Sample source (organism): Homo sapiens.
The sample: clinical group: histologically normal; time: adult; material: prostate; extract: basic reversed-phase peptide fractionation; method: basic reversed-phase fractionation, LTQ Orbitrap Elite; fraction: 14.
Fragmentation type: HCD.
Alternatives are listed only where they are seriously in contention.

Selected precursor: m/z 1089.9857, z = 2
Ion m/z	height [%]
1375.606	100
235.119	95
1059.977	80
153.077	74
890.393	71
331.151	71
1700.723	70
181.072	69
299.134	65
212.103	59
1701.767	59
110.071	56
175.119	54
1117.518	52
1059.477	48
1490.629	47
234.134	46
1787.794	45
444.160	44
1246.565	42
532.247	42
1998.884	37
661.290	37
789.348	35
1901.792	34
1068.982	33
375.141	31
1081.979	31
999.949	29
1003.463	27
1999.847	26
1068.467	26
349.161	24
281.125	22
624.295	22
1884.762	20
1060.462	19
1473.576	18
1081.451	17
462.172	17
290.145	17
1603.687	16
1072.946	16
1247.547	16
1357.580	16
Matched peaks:
mz,ion
175.12,y1 +R
290.15,y2 +D
532.25,y4 +NQ
661.29,y5 +E
789.35,y6 +Q
890.39,y7 +T
1117.52,y9 +NL
1246.57,y10 +E
1375.61,y11 +E
1490.63,y12 +D
1787.79,y15 +SPL
1998.88,y17 +PN
999.95,y17²⁺
181.07,b1 +[+43.0058]-H
375.14,b3-NH3
462.17,b4-NH3
153.08,a1
212.10,internal PN
281.13,internal PNS-H2O
299.13,internal PNS
624.30,internal PNSPLD
110.07,imm. H
Peptide call: [+43.0058]-HPNSPLDEENLTQENQDR
Reliability: confident, 99%
Theoretical neutral mass: 2177.9574 Da | Precursor mass error: -0.2 ppm | Cleavages seen: 12 of 17